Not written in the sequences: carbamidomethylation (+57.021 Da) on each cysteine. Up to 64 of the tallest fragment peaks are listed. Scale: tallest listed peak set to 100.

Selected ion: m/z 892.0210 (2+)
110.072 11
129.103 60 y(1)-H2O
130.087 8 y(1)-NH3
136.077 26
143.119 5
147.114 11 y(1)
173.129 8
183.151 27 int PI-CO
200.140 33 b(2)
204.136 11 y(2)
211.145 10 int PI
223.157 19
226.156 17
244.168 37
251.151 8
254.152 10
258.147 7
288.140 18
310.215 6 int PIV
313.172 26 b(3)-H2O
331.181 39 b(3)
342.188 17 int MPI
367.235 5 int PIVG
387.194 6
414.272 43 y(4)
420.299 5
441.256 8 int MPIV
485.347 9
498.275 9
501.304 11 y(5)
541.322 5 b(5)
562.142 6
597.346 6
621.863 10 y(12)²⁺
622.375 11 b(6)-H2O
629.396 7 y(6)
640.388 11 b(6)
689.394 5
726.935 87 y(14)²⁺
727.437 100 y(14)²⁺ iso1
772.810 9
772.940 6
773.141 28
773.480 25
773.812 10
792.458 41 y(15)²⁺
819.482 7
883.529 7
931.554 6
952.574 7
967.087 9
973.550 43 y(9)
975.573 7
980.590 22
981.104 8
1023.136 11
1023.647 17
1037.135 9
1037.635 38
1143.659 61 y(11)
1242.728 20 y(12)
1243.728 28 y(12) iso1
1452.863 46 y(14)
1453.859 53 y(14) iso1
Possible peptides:
1. AKMPIVGLGTWKSPLGK (prob. 99%)
PTMs: none | Monoisotopic mass: 1782.0226 Da | Precursor mass error: +2.7 ppm | Protein's organism: Homo sapiens | Precursor neutral mass: 1782.027 Da | Residues whose order the peaks leave open: A1-K2, P4-I5, G7-L8, G9-W11, P14-L15

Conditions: Species: Homo sapiens. Proteins were cut into peptides with trypsin. The technique used to fragment the peptides was HCD.